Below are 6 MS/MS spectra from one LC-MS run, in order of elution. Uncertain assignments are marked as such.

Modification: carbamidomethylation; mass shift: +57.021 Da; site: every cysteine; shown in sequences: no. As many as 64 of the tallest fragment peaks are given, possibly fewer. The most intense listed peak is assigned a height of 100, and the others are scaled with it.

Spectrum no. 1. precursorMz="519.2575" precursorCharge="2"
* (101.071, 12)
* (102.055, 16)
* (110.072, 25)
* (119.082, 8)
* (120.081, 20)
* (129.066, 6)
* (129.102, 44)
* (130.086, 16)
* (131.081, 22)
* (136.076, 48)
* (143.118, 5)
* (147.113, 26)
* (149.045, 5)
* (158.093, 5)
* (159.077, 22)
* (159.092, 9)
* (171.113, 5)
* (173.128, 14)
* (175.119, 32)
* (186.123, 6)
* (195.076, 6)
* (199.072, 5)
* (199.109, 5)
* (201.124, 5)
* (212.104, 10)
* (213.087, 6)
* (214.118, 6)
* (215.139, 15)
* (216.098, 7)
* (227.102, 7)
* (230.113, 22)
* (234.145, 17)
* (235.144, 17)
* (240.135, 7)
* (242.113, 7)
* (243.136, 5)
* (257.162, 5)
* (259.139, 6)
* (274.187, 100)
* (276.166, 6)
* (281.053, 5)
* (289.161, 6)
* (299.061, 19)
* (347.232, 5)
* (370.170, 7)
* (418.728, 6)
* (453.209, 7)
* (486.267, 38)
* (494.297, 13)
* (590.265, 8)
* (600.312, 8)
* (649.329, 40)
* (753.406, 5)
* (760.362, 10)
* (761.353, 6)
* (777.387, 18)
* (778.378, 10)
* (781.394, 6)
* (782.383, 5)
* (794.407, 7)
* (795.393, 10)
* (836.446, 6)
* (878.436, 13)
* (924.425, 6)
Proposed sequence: SPGQVYETR at M+1 [high]
Peaks accounted for: 175.119: y1 +R | 276.166: y2 +T | 795.393: y6 | 242.113: b3 +SPG | 370.170: b4 +Q | 761.353: b7 +VYE | 158.093: y1-NH3 | 259.139: y2-NH3 | 649.329: y5-H2O | 777.387: y6-H2O | 778.378: y6-NH3 | 214.118: a3 | 101.071: imm(Q) | 102.055: imm(E) | 136.076: imm(Y)

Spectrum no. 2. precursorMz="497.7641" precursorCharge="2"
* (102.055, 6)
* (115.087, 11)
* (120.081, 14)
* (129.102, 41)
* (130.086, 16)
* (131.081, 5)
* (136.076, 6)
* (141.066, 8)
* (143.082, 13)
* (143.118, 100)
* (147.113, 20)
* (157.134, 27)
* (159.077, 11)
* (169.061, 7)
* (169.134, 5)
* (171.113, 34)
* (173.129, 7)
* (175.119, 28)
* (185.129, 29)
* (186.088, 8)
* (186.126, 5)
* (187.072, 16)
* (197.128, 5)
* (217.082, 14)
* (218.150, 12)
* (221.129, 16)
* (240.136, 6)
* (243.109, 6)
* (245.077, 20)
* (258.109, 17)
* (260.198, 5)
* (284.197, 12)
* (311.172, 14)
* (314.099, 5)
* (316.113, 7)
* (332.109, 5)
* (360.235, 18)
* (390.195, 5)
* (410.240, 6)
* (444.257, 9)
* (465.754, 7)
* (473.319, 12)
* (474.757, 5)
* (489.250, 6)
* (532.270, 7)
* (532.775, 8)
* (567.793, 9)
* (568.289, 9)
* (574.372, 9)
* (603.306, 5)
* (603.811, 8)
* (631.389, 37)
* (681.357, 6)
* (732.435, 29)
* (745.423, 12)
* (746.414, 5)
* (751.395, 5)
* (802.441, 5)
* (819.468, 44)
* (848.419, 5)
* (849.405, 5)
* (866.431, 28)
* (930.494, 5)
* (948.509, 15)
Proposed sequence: KDENFTLK [moderate]
Peaks accounted for: 147.113: y1 +K | 260.198: y2 +L | 751.395: y6 | 866.431: y7 +D | 848.419: b7 | 129.102: y1-H2O | 130.086: y1-NH3 | 849.405: y7-NH3 | 489.250: p-NH3++ | 102.055: imm(E) | 120.081: imm(F)

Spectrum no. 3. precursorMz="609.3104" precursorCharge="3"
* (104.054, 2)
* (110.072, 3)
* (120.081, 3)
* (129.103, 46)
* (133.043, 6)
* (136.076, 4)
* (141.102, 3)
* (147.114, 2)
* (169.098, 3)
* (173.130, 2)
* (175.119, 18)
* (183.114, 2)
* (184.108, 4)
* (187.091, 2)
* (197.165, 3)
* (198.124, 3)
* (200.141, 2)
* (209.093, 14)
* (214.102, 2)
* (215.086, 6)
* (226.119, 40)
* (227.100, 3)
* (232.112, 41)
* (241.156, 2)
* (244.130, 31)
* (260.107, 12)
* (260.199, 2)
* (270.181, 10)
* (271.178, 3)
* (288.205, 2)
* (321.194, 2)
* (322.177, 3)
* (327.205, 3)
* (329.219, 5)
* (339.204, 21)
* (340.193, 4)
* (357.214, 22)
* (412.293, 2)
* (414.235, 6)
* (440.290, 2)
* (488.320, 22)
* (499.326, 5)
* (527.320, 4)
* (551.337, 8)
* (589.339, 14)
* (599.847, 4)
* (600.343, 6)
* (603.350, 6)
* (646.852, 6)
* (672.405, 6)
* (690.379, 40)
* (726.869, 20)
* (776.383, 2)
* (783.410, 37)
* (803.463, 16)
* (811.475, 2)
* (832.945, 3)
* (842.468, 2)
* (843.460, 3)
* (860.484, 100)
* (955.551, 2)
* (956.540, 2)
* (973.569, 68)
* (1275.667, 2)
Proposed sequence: CVICDSYVRPSTLVR at M+1 [very high]
Peaks accounted for: 175.119: y1 +R | 488.320: y4 +TLV | 672.405: y6 +PS | 589.339: y10++ | 646.852: y11++ +D | 726.869: y12++ +C | 783.410: y13++ +I | 832.945: y14++ +V | 260.107: b2 +CV | 811.475: y7-NH3 | 1275.667: y11-NH3 | 133.043: a1 | 232.112: a2 | 136.076: imm(Y)

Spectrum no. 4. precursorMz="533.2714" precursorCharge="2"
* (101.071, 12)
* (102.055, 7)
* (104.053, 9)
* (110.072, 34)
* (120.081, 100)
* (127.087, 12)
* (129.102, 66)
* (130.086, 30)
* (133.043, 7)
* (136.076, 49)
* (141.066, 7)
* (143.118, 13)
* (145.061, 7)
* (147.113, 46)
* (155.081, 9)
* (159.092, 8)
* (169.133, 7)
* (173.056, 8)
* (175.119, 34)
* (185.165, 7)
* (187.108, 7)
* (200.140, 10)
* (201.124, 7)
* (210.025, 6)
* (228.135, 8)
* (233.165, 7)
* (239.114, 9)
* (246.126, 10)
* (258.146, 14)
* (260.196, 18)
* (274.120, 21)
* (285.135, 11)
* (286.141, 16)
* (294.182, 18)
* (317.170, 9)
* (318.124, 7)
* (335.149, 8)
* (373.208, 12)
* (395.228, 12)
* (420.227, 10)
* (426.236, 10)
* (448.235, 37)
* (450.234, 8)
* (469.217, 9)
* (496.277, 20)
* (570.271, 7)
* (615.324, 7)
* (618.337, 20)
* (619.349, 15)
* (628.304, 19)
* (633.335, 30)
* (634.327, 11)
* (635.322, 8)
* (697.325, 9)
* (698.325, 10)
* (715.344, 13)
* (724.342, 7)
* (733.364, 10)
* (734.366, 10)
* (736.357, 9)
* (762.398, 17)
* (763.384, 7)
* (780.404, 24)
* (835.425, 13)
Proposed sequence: N[Deamidated]GLFHTTFK [very high]
Peaks accounted for: 147.113: y1 +K | 294.182: y2 +F | 395.228: y3 +T | 496.277: y4 +T | 633.335: y5 +H | 317.170: y5++ | 780.404: y6 +F | 173.056: b2 +N[Deamidated]G | 286.141: b3 +L | 570.271: b5 +FH | 129.102: y1-H2O | 130.086: y1-NH3 | 615.324: y5-H2O | 762.398: y6-H2O | 763.384: y6-NH3 | 145.061: a2 | 258.146: a3 | 110.072: imm(H) | 120.081: imm(F)

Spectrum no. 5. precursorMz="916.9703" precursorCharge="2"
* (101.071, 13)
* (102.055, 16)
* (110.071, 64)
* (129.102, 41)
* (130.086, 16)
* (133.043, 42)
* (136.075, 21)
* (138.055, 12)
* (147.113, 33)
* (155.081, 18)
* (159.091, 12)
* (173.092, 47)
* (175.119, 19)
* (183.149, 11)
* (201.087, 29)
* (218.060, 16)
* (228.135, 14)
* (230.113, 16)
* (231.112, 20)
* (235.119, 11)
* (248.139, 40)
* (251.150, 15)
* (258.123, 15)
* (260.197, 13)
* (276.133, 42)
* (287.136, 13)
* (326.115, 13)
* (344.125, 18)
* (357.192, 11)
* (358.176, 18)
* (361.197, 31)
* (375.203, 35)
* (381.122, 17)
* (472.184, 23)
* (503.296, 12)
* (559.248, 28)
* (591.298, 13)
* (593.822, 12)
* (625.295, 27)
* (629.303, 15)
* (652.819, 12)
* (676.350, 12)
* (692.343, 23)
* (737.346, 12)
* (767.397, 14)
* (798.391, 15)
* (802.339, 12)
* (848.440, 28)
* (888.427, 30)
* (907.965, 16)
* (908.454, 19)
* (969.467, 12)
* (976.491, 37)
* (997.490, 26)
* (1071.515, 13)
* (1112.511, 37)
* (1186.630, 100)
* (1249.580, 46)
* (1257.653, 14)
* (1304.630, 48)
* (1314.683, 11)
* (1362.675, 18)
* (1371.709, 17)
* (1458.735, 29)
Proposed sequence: unknown

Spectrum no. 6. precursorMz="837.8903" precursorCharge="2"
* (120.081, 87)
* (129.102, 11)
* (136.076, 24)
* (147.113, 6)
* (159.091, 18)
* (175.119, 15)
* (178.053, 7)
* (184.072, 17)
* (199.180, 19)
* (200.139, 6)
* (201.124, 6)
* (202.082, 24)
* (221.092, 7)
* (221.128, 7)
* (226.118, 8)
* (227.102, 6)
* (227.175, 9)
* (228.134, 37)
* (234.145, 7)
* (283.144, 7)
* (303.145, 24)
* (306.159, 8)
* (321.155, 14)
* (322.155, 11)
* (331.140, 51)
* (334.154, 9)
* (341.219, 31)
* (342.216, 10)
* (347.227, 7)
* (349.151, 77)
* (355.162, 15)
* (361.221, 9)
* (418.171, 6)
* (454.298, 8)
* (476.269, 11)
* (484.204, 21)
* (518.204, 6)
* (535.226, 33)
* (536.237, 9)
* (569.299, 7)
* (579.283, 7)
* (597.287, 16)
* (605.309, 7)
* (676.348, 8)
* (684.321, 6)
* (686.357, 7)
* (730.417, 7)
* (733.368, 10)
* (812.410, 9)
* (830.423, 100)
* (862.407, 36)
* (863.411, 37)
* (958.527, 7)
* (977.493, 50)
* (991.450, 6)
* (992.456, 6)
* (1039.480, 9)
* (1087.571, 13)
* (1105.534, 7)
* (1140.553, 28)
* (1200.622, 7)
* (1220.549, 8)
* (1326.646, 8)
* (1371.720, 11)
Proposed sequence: [Carbamyl]-GTFWYFPGAEELSK [high]
Peaks accounted for: 147.113: y1 +K | 234.145: y2 +S | 347.227: y3 +L | 476.269: y4 +E | 605.309: y5 +E | 676.348: y6 +A | 733.368: y7 +G | 830.423: y8 +P | 977.493: y9 +F | 1140.553: y10 +Y | 1326.646: y11 +W | 202.082: b2 +[Carbamyl]-GT | 349.151: b3 +F | 535.226: b4 +W | 129.102: y1-H2O | 812.410: y8-H2O | 184.072: b2-H2O | 331.140: b3-H2O | 321.155: a3 | 201.124: LS internal | 226.118: PGA internal | 306.159: FW-CO internal | 334.154: FW internal | 355.162: PGAE internal | 484.204: PGAEE internal | 597.287: PGAEEL internal | 120.081: imm(F) | 136.076: imm(Y) | 159.091: imm(W)

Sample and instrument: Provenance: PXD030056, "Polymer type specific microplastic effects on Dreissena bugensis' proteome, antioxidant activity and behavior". Sample origin: Dreissena rostriformis bugensis. Sample conditions: material: digestive gland. Proteins were proteolysed with trypsin. Note that the instrument was Q Exactive HF-X.